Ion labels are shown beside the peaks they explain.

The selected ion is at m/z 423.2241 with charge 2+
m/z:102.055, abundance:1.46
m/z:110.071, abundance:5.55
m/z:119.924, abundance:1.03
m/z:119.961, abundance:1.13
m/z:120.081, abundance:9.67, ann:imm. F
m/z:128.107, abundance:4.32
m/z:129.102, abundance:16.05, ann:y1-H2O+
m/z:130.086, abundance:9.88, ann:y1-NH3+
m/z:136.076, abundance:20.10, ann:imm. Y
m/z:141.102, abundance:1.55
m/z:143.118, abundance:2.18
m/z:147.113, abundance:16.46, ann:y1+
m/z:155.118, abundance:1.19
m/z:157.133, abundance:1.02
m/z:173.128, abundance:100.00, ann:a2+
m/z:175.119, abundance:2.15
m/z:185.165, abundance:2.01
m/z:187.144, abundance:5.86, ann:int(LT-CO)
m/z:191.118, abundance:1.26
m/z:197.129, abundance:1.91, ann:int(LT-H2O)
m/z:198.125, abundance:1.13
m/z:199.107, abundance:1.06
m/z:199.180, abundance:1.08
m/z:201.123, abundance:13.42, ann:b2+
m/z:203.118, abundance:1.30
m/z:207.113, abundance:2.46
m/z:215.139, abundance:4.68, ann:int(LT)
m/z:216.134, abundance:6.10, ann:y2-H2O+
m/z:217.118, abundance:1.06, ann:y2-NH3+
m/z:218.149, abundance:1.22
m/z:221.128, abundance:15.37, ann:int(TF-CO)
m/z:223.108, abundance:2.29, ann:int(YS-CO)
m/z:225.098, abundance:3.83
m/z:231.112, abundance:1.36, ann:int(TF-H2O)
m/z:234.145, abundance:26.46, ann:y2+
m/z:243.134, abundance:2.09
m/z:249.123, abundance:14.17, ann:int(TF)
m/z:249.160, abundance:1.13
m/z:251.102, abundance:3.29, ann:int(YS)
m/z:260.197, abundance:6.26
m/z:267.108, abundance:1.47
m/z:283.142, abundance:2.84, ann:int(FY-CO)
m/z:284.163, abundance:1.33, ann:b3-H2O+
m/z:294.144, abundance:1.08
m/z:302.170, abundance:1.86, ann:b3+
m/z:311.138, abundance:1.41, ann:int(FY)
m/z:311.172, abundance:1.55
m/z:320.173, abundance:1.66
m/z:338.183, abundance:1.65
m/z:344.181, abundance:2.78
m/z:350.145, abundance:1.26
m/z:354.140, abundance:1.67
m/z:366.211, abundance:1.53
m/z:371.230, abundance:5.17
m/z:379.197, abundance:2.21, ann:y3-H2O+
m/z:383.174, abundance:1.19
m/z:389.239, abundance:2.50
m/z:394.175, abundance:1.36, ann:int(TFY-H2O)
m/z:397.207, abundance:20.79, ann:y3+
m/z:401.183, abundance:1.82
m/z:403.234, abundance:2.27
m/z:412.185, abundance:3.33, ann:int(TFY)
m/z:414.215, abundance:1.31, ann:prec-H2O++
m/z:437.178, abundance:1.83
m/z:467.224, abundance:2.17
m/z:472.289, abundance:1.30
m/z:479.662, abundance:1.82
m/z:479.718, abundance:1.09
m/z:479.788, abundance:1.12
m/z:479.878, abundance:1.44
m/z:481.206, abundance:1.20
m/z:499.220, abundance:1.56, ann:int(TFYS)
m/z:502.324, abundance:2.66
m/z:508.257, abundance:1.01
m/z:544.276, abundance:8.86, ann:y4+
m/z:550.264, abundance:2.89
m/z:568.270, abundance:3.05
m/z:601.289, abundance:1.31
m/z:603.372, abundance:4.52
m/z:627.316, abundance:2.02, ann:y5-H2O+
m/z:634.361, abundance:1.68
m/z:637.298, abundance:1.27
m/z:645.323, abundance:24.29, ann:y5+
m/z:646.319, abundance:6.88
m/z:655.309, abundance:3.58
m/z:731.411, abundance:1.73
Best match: SLTFYSK
ID confidence: 98%
Modifications: none
Molecular formula: C40H60N8O12
Monoisotopic mass: 844.4331 Da
Precursor mass error: +0.7 ppm
Matched intensity: 75%
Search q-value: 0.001
Precursor neutral mass: 844.434 Da
Termini: one end was not made by the enzyme
Order not shown by the fragments: S1-L2

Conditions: The sample was obtained from Homo sapiens. The sample was digested using trypsin. Instrument = Q Exactive; fragmentation = HCD.